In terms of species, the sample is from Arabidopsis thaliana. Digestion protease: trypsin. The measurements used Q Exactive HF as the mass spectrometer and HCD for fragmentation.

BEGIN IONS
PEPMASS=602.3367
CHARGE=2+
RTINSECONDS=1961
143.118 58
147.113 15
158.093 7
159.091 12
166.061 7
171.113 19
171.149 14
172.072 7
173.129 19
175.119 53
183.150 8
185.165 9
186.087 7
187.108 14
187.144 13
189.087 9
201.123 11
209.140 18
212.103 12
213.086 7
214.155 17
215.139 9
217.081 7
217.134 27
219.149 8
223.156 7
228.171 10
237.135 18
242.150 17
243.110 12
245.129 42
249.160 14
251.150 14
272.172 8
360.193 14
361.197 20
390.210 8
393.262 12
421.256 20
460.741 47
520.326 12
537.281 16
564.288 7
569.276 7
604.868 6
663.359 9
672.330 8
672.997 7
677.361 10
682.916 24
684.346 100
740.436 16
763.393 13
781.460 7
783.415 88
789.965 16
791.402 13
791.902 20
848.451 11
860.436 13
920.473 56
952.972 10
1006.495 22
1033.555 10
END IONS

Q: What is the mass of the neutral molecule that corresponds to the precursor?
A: 1202.659 Da, from (m/z − 1.00728) × 2.

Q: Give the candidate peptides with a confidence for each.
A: GLIHVFFSQR
Probability correct: 0.99

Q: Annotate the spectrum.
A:
143.118 → a2
158.093 → y1-NH3
171.113 → b2
175.119 → y1
209.140 → internal HV-CO
223.156 → internal IH-CO
237.135 → internal HV
251.150 → internal IH
390.210 → y3
393.262 → a4
421.256 → b4
460.741 → y7^2+
520.326 → b5
537.281 → y4
684.346 → y5
783.415 → y6
920.473 → y7
1033.555 → y8

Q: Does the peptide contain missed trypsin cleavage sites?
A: Count: 0.

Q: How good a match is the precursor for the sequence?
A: Against the calculated m/z of 602.3353, the error is +2.3 ppm.

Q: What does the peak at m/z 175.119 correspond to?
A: Assignment for m/z 175.119: y1, i.e. the last residue (R), charge 1+.